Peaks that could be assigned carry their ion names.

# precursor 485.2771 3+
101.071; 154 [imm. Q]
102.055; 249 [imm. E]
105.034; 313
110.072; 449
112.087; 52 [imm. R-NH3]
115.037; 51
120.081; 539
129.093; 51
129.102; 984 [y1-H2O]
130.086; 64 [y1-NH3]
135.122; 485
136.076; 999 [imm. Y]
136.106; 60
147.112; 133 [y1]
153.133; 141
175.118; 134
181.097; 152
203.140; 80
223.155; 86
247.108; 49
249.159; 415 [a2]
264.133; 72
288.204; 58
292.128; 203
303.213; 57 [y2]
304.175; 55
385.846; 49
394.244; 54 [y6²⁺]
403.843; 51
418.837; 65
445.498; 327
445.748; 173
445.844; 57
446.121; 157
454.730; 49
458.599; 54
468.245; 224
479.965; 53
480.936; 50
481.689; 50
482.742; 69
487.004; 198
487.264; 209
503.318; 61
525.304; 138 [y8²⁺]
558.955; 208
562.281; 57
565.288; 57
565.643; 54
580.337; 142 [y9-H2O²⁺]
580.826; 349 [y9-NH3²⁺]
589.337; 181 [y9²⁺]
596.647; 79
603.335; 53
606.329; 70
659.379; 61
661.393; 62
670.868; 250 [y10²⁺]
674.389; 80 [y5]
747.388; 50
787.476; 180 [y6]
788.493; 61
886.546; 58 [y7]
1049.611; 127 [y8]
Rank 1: IYQYVINKERK
Estimated probability: 99%
Mods: none
Calculated mass: 1452.8089 Da
Precursor mass error: +0.4 ppm
Matched intensity: 45%
Measured neutral mass: 1452.809 Da
Order taken from the database: N7-E9

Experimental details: The material is from Homo sapiens. The proteins had been digested by trypsin. For these spectra the fragmentation method was HCD.